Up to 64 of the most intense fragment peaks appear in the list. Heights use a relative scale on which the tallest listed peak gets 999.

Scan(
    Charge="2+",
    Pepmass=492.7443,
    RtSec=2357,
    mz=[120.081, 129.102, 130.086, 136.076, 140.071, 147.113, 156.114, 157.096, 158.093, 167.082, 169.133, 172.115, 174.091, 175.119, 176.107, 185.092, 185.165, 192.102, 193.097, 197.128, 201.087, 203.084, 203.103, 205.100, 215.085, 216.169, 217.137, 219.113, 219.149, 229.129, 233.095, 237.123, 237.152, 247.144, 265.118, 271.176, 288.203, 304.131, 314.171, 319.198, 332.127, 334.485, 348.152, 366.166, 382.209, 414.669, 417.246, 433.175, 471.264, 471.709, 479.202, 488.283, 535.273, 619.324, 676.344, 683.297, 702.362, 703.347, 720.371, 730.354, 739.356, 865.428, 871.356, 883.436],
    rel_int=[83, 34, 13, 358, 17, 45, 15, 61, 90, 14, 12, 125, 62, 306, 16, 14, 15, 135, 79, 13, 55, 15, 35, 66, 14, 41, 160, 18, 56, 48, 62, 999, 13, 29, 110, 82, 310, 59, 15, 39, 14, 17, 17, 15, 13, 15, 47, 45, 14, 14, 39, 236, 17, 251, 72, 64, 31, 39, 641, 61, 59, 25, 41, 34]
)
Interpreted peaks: Imm-Y (136.076), y1-NH3 (158.093), y1 (175.119), int. AE (201.087), int. MA (203.084), int. TM-CO (205.100), int. TM-H2O (215.085), int. TM (233.095), a2 (237.123), b2 (265.118), y2-NH3 (271.176), y2 (288.203), int. TMA (304.131), int. AEL (314.171), int. MAE (332.127), b3-H2O (348.152), b3 (366.166), y3 (417.246), int. TMAE (433.175), y4 (488.283), y5 (619.324), y6-H2O (702.362), y6-NH3 (703.347), y6 (720.371), y7-H2O (865.428), y7 (883.436)
Peptide candidates: {"TYTMAELR": 0.99}
Molecular formula: C42H69N11O14S
Intensity explained: 71%
Backbone bonds with an ion: 7 of 7
Source protein: Mucin-2 (Fcgbpl1, E9PVG8)
Residues: 79-86
Organism: Mus musculus
Observed mass: 983.474 Da

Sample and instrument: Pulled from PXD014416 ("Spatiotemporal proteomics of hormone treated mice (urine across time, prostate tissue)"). The origin of the sample is Mus musculus. Recorded for this sample: material: prostate; treatment: untreated; time: 8 weeks. Enzyme used for proteolysis: trypsin. Acquired on Q Exactive with HCD.